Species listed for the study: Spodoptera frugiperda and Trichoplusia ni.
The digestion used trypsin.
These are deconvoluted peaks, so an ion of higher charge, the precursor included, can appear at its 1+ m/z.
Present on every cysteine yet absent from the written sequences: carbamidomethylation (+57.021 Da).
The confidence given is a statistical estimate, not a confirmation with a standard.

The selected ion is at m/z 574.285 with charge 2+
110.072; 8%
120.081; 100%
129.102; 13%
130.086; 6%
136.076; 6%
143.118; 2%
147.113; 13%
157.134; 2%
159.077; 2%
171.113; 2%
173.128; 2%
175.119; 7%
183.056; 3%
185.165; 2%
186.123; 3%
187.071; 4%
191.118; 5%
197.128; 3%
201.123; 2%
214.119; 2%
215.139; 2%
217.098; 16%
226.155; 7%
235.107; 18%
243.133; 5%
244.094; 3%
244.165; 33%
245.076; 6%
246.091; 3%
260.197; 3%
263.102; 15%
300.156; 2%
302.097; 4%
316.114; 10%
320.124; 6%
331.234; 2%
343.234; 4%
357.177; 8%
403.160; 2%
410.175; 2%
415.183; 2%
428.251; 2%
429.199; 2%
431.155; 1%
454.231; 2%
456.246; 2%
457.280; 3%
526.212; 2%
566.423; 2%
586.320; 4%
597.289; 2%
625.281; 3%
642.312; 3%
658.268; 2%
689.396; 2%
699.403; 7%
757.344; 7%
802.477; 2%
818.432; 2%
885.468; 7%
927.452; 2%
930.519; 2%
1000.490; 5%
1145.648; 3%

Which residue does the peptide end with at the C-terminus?
K = lysine.

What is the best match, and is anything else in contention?
- FDGELENVPK, secure

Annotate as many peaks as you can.
147.11: y1
244.17: y2
343.23: y3
457.28: y4
586.32: y5
699.40: y6
885.47: y8
1000.49: y9
263.10: b2
320.12: b3
129.10: y1-18
130.09: y1-17
226.16: y2-18
431.16: b4-18
235.11: a2
159.08: internal GE-28
186.12: internal NV-28
187.07: internal GE
197.13: internal VP
214.12: internal NV
215.14: internal EL-28
243.13: internal EL
244.09: internal EN
300.16: internal GEL
302.10: internal DGE
357.18: internal LEN
415.18: internal DGEL
429.20: internal GELE
456.25: internal LENV
120.08: Imm-F